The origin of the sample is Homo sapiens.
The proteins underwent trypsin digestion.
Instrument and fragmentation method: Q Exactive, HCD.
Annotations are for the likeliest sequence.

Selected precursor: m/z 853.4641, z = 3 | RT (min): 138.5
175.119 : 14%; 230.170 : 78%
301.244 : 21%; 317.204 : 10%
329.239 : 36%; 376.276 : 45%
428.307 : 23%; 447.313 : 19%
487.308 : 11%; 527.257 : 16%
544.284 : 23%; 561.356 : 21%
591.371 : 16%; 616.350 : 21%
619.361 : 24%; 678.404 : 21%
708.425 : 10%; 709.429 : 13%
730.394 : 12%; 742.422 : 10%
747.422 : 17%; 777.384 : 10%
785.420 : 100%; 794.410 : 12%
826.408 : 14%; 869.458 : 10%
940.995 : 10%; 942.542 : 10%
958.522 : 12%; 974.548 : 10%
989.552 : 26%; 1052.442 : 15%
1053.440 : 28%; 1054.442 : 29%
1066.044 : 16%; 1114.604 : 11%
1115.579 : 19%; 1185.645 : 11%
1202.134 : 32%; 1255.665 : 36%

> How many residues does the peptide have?
Its length is 22 residues.

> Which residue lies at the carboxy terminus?
The residue is arginine (R).

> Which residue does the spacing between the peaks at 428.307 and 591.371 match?
Difference 163.064, in line with tyrosine (Y) (residue mass 163.063).

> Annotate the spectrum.
175.119 y1 +R
544.284 y5
742.422 y7 +VV
942.542 y9 +SI
1255.665 y12 +PSE
785.420 y15(2+) +GTR
940.995 y18(2+) +PVD
1066.044 y20(2+) +YS
1115.579 y21(2+) +V
329.239 b1 +(tmt)-V
428.307 b2 +V
591.371 b3 +Y
678.404 b4 +S
989.552 b7 +PVD
958.522 b16(2+)
527.257 y5-NH3
301.244 a1
230.170 tag ion

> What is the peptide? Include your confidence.
- (tmt)-VVYSPVDGTRPSESIVVPGNTR (confident, 99%)